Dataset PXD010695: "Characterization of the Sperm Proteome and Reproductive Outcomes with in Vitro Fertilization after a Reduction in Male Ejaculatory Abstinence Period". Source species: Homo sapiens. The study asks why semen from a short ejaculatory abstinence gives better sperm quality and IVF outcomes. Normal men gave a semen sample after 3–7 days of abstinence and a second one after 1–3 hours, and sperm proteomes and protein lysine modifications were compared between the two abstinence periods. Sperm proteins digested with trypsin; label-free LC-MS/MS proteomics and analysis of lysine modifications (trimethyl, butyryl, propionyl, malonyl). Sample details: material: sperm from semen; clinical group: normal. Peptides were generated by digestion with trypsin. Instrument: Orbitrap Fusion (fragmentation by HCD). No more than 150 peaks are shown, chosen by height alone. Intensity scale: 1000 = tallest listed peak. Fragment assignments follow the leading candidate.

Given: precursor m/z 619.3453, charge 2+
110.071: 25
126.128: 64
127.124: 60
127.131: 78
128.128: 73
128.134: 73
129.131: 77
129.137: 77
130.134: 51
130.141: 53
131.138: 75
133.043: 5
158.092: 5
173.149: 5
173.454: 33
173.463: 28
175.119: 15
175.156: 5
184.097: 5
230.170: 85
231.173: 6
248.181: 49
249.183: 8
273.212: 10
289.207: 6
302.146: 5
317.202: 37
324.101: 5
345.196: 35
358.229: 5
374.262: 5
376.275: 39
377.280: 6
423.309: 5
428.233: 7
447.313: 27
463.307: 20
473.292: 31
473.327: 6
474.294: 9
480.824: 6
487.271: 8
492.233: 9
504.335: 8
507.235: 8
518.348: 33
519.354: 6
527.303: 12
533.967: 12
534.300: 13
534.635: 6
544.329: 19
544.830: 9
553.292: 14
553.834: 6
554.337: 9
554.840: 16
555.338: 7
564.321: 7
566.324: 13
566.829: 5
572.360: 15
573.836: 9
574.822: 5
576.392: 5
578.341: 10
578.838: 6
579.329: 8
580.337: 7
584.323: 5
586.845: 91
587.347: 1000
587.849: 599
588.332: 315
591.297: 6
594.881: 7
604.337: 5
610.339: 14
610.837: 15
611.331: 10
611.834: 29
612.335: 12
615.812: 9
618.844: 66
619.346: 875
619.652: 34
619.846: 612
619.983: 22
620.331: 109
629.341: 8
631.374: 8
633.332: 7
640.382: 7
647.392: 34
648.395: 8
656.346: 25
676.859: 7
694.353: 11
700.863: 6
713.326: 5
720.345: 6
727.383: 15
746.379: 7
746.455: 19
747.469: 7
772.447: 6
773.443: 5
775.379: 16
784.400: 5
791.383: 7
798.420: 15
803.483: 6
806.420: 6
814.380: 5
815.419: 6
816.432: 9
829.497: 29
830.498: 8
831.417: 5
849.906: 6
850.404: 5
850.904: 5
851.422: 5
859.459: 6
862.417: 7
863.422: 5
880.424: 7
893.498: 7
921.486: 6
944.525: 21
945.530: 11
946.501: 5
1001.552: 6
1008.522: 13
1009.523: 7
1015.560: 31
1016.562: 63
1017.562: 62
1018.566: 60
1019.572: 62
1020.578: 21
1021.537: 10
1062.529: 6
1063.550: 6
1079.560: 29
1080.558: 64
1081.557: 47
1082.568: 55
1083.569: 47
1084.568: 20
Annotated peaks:
| m/z | ion |
|---|---|
| 126.13 | tag reporter |
| 127.12 | tag reporter |
| 127.13 | tag reporter |
| 128.13 | tag reporter |
| 128.13 | tag reporter |
| 129.13 | tag reporter |
| 129.14 | tag reporter |
| 130.13 | tag reporter |
| 130.14 | tag reporter |
| 131.14 | tag reporter |
| 230.17 | cleaved tag |
| 231.17 | cleaved tag 13C |
| 317.20 | a1 |
| 345.20 | b1 |
| 376.28 | y1 |
| 377.28 | y1 13C |
| 428.23 | b2-CH4SO |
| 447.31 | y2 |
| 492.23 | b2 |
| 518.35 | y3 |
| 519.35 | y3 13C |
| 527.30 | b3-CH4SO |
| 587.35 | prec-CH4SO^2+ |
| 587.85 | prec-CH4SO^2+ 13C |
| 591.30 | b3 |
| 610.34 | prec-H2O^2+ |
| 610.84 | prec-NH3^2+ |
| 619.35 | prec^2+ |
| 619.85 | prec^2+ 13C |
| 647.39 | y4 |
| 648.40 | y4 13C |
| 656.35 | b4-CH4SO |
| 720.35 | b4 |
| 727.38 | b5-CH4SO |
| 746.46 | y5 |
| 791.38 | b5 |
| 798.42 | b6-CH4SO |
| 829.50 | y6-CH4SO |
| 830.50 | y6-CH4SO 13C |
| 862.42 | b6 |
| 863.42 | b6 13C |
| 893.50 | y6 |
Proposed peptide: [TMT6plex]-DM[Oxidation]VEAAK[TMT6plex]
Confidence: 90%
Modifications: a TMT 6/10/11-plex tag on the N-terminus, oxidation on M2 and a TMT 6/10/11-plex tag on K7; Theoretical neutral mass: 1236.6790 Da; Error: -2.4 ppm; Precursor neutral mass: 1236.676 Da